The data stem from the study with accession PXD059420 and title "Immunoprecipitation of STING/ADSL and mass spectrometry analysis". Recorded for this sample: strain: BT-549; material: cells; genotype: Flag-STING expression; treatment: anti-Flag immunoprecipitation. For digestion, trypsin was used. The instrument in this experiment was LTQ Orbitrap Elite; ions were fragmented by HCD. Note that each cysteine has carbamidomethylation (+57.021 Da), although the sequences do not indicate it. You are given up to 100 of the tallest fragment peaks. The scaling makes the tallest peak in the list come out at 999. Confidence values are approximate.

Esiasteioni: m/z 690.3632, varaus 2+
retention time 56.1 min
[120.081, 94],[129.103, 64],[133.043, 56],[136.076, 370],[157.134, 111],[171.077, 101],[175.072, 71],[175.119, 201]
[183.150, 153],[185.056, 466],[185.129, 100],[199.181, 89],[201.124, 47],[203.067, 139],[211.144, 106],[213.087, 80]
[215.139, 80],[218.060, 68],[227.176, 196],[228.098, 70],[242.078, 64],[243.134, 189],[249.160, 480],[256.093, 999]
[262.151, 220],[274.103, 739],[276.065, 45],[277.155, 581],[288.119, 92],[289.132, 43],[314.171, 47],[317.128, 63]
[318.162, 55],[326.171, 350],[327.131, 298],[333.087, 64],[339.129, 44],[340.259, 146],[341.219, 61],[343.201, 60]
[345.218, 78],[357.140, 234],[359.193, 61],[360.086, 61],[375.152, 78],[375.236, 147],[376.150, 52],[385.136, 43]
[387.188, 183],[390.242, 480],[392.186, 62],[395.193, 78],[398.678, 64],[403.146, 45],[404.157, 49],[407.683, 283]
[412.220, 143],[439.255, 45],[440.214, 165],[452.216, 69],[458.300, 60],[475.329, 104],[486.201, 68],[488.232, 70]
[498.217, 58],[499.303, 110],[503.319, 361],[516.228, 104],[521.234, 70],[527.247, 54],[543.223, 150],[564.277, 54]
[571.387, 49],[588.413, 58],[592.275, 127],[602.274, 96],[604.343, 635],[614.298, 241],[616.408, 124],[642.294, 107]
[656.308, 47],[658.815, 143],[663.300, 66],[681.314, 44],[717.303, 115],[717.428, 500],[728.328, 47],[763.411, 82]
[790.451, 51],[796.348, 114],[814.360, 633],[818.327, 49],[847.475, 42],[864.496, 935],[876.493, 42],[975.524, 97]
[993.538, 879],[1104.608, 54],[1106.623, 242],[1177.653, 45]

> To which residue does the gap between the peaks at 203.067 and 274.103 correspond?
Gap: 71.036 | Match: alanine (A) | Residue mass: 71.037

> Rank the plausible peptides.
DSALEFLTQLSR (prob. 99%)

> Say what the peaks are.
175.119 → y1
262.151 → y2
375.236 → y3
604.343 → y5
717.428 → y6
864.496 → y7
993.538 → y8
1106.623 → y9
1177.653 → y10
203.067 → b2
274.103 → b3
387.188 → b4
516.228 → b5
663.300 → b6
847.475 → y7-NH3
975.524 → y8-H2O
185.056 → b2-H2O
256.093 → b3-H2O
498.217 → b5-H2O
175.072 → a2
359.193 → a4
157.134 → int AL-CO
185.129 → int AL
201.124 → int LS
215.139 → int LT
243.134 → int LE
314.171 → int ALE
343.201 → int LTQ
120.081 → immonium F

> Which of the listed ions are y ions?
y1, y2, y3, y5, y6, y7, y8, y9 and y10.